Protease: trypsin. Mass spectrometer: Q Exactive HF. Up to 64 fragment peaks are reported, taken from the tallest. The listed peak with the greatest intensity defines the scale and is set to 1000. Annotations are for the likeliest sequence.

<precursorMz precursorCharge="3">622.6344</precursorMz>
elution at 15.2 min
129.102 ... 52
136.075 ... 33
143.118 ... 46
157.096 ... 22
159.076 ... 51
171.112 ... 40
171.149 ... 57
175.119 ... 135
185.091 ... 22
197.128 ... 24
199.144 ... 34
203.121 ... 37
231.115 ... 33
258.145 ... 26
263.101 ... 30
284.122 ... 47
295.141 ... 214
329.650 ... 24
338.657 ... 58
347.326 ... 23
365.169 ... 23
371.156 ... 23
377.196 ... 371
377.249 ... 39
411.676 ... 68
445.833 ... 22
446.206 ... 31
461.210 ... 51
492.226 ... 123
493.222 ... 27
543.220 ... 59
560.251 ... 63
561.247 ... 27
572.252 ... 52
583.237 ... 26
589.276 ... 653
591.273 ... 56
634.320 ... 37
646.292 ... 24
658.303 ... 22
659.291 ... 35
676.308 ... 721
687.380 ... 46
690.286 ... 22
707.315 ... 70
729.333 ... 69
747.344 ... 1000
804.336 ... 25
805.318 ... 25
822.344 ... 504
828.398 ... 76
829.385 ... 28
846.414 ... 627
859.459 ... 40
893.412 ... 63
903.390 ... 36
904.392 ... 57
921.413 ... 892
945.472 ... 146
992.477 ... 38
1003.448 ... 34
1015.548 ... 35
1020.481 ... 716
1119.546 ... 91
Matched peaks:
| m/z | ion |
|---|---|
| 175.119 | y1 +R |
| 377.196 | y3 +AM |
| 492.226 | y4 +D |
| 589.276 | y5 +P |
| 295.141 | y5^2 |
| 676.308 | y6 +S |
| 338.657 | y6^2 |
| 747.344 | y7 +A |
| 846.414 | y8 +V |
| 446.206 | b4 |
| 560.251 | b5 +N |
| 707.315 | b6 +F |
| 822.344 | b7 +D |
| 411.676 | b7^2 |
| 921.413 | b8 +V |
| 461.210 | b8^2 |
| 1020.481 | b9 +V |
| 1119.546 | b10 +V |
| 572.252 | y5-17 |
| 658.303 | y6-18 |
| 329.650 | y6-18^2 |
| 729.333 | y7-18 |
| 365.169 | y7-18^2 |
| 828.398 | y8-18 |
| 829.385 | y8-17 |
| 543.220 | b5-17 |
| 690.286 | b6-17 |
| 804.336 | b7-18 |
| 805.318 | b7-17 |
| 904.392 | b8-17 |
| 1003.448 | b9-17 |
| 893.412 | a8 |
| 143.118 | VA-28 internal |
| 157.096 | SP-28 internal |
| 159.076 | AS internal |
| 171.112 | VA internal |
| 171.149 | VV-28 internal |
| 185.091 | SP internal |
| 199.144 | VV internal |
| 258.145 | VAS internal |
| 263.101 | FD internal |
| 284.122 | PDA internal |
| 371.156 | ASPD internal |
Suggested sequence: KGEMNFDVVVASPDAMR
Match confidence: 0.99
PTMs: none
Elemental formula: C79H128N22O26S2
Cleavages seen: 12 of 16
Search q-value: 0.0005
Observed mass: 1864.881 Da